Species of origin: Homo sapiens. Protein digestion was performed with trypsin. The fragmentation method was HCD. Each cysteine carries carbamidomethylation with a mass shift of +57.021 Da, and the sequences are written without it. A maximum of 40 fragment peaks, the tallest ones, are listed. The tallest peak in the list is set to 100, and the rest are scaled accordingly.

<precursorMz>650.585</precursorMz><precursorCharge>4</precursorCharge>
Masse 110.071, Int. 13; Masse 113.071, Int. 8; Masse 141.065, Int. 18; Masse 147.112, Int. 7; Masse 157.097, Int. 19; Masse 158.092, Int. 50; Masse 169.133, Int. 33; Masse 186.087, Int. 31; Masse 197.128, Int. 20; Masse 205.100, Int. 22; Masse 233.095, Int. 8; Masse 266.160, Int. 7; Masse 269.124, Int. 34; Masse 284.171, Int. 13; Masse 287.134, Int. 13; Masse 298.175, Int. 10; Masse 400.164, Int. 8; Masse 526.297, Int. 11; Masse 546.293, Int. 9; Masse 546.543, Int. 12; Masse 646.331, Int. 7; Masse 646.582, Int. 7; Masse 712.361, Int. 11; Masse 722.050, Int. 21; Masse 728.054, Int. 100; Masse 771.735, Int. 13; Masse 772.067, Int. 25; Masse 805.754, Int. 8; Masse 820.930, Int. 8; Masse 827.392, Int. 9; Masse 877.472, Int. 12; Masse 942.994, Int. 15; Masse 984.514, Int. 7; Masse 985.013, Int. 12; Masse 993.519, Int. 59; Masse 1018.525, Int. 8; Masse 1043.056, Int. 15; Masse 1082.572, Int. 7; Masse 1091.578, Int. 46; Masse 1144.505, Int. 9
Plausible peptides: {"NATMPVTMLIRVKTSEDADELHK": 0.99}
Mods: none
Formula: C110H187N31O37S2
Calculated monoisotopic mass: 2598.3146 Da
Protein: Nuclear pore complex protein Nup50 (NUP50, Q9UKX7)
Location: 438-460
Order not shown by the fragments: N1-A2, I10-K13, T14-E16, A18-D19, E20-L21
Annotated peaks:
y(19)^3+	728.054
y(17)^2+	993.519
a(2)	158.092
y(19)^2+	1091.578
b(3)-H2O	269.124
PV-CO internal	169.133
b(2)	186.087
y(20)^3+ isotope	772.067
TM-CO internal	205.100
PV internal	197.128
y(16)^2+	942.994
y(18)^2+	1043.056
y(2)	284.171
b(3)	287.134
y(20)^3+	771.735
H immonium	110.071
y(17)-NH3^2+	985.013
y(15)^2+	877.472
y(6)	712.361
y(4)	526.297
PVT internal	298.175
y(10)	1144.505
y(7)	827.392
y(14)^2+	820.930
TM internal	233.095
b(4)-H2O	400.164
parent-NH3^4+ isotope	646.582
parent-NH3^4+	646.331
y(17)-H2O^2+	984.514
y(2)-H2O	266.160
y(1)	147.112
y(19)-H2O^2+	1082.572